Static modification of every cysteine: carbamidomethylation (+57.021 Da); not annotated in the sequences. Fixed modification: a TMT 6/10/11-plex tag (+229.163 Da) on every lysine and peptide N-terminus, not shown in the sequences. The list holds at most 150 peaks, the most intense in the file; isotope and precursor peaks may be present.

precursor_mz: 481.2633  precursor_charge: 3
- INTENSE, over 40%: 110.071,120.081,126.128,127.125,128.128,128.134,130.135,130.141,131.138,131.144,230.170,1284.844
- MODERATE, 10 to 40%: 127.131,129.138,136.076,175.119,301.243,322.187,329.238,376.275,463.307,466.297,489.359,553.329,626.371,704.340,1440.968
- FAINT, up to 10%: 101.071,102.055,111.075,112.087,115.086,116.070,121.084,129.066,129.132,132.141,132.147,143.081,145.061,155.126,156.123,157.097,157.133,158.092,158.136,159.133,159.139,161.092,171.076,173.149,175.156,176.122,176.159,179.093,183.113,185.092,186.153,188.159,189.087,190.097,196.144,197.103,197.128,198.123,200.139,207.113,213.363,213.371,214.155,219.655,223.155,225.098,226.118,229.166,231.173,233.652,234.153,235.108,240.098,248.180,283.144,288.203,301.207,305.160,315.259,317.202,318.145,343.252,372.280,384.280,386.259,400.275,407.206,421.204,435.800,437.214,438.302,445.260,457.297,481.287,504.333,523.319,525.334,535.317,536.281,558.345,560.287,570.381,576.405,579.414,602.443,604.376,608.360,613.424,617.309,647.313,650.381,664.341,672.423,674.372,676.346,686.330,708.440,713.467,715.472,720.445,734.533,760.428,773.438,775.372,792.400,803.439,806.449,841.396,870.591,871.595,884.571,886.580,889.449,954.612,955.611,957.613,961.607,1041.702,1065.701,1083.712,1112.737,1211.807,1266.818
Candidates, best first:
1) VHSPQQVDFR (very high, 99%)
Mods: only the fixed ones
Matched intensity: 63%
Bonds covered: 9 of 9
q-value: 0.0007
Measured neutral mass: 1440.768 Da
Interpreted peaks:
ion	m/z
y1	175.119
y2	322.187
y3	437.214
y4	536.281
y5	664.341
y6	792.400
y7	889.449
b1	329.238
b2	466.297
b2^2	233.652
b3	553.329
b4	650.381
y1-NH3	158.092
y2-NH3	305.160
y5-NH3	647.313
y6-NH3	775.372
b3-H2O	535.317
b5-H2O	760.428
a1	301.243
a2	438.302
a3	525.334
immonium Q	101.071
immonium H	110.071
immonium R-NH3	112.087
immonium F	120.081
cleaved tag	230.170
reporter ion	126.128
reporter ion	127.125
reporter ion	127.131
reporter ion	128.128
reporter ion	128.134
reporter ion	129.132
reporter ion	129.138
reporter ion	130.135
reporter ion	130.141
reporter ion	131.138
reporter ion	131.144
immonium H 13C	111.075
immonium F 13C	121.084
reporter ion 13C	132.141
reporter ion 13C	132.147
y1 13C	176.122
cleaved tag 13C	231.173
b2^2 13C	234.153

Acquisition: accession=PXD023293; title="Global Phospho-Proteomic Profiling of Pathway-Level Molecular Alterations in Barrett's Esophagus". The biological source of the sample is Homo sapiens. Recorded for this sample: material: esophageal biopsy; multiplexed: Barrett's esophagus, paired adjacent normal and non-Barrett's control biopsies. The digest was prepared with trypsin. Run on Q Exactive HF-X. Charge deconvolution was applied to those fragments whose charge was readable.